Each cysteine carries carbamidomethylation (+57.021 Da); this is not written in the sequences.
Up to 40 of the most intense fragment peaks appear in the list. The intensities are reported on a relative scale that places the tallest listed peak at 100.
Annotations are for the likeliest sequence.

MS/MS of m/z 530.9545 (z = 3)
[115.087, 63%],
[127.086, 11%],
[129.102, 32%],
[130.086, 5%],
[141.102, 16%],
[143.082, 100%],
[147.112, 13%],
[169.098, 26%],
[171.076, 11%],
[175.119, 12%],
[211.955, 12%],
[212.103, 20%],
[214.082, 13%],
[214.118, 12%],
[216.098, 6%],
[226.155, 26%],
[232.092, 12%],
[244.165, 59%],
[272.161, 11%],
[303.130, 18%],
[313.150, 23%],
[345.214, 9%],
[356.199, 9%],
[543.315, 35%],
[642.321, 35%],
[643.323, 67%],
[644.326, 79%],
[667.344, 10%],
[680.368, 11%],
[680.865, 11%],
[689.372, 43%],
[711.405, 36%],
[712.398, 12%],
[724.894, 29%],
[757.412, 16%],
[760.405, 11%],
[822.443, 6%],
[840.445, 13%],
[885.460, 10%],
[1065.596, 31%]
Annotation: 147.112 [y1]; 244.165 [y2]; 345.214 [y3]; 543.315 [y5]; 272.161 [y5(2+)]; 711.405 [y7]; 356.199 [y7(2+)]; 840.445 [y8]; 1065.596 [y10]; 689.372 [y13(2+)]; 724.894 [y14(2+)]; 760.405 [y15(2+)]; 143.082 [b2]; 214.118 [b3]; 129.102 [y1-H2O]; 130.086 [y1-NH3]; 226.155 [y2-H2O]; 822.443 [y8-H2O]; 680.368 [y13-H2O(2+)]; 680.865 [y13-NH3(2+)]; 115.087 [a2]; 141.102 [internal AP-CO]; 169.098 [internal AP]; 212.103 [internal PN]; 216.098 [internal NT]; 313.150 [internal PNT]; 667.344 [internal PNTPKE]
Peptide: AAAPNTPKEPAPTTPK
Confidence: confident
Chemical formula: C70H115N19O23 | Theoretical neutral mass: 1589.8413 Da | Error: +0.2 ppm | Intensity explained: 69% | Bonds covered: 10 of 15 | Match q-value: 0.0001 | Source protein: Proteoglycan 4 (PRG4, Q92954) | Position in protein: 671-686

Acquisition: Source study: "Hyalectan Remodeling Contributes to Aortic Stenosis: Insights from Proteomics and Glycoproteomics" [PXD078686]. Derived from Homo sapiens. Sample conditions: material: aortic valve leaflet; extract: 4 M guanidine hydrochloride extract (core matrisome), deglycosylated. Digest: trypsin. Instrument: Q Exactive HF; fragmentation: HCD.